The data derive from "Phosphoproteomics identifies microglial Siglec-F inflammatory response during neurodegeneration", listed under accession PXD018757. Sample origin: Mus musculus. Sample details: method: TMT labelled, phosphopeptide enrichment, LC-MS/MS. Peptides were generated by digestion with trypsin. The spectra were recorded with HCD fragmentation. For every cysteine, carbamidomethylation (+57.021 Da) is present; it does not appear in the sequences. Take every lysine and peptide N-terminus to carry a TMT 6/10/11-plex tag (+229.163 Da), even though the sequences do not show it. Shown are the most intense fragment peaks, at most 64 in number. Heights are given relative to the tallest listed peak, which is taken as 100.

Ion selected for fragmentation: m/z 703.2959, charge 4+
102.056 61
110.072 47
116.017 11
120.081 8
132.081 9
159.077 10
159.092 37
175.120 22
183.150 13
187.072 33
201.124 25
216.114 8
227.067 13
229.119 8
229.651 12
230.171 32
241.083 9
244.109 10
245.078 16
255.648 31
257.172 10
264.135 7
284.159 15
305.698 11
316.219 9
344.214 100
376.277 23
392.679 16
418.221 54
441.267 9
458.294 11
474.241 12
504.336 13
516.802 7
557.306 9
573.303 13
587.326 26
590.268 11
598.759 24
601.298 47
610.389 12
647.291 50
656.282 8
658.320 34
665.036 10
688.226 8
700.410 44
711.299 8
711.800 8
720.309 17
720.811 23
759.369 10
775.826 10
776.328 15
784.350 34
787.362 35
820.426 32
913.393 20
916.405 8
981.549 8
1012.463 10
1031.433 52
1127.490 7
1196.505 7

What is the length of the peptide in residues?
Length: 22 residues.

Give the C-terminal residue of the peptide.
Arginine [R].

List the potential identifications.
NPCGEEDLEGWS[Phospho]DVEHGGDGWR, secure

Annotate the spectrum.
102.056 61 immonium E
110.072 47 immonium H
116.017 11 ?
120.081 8 ?
132.081 9 ?
159.077 10 internal-GE-CO
159.092 37 immonium W
175.120 22 y1
183.150 13 ?
187.072 33 internal-GE
201.124 25 internal-DL-CO
216.114 8 internal-GW-CO
227.067 13 internal-ED-H2O
229.119 8 internal-DL
229.651 12 ?
230.171 32 cleaved tag
241.083 9 ?
244.109 10 internal-GW
245.078 16 internal-ED
255.648 31 ?
257.172 10 ?
264.135 7 ?
284.159 15 ?
305.698 11 ?
316.219 9 a1
344.214 100 b1
376.277 23 ?
392.679 16 y7++
418.221 54 y3
441.267 9 b2
458.294 11 ?
474.241 12 ?
504.336 13 ?
516.802 7 ?
557.306 9 ?
573.303 13 a3
587.326 26 ?
590.268 11 y5
598.759 24 y11-H3PO4++
601.298 47 b3
610.389 12 ?
647.291 50 y6
656.282 8 ?
658.320 34 b4
665.036 10 ?
688.226 8 internal-PCGEED
700.410 44 ?
711.299 8 ?
711.800 8 ?
720.309 17 y13-H3PO4++
720.811 23 y13-H3PO4++ isotope
759.369 10 a5
775.826 10 ?
776.328 15 ?
784.350 34 y7
787.362 35 b5
820.426 32 ?
913.393 20 y8
916.405 8 b6
981.549 8 ?
1012.463 10 y9
1031.433 52 b7
1127.490 7 y10
1196.505 7 y11-H3PO4

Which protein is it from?
F-box only protein 2 (Fbxo2, Q80UW2), residues 130 to 151.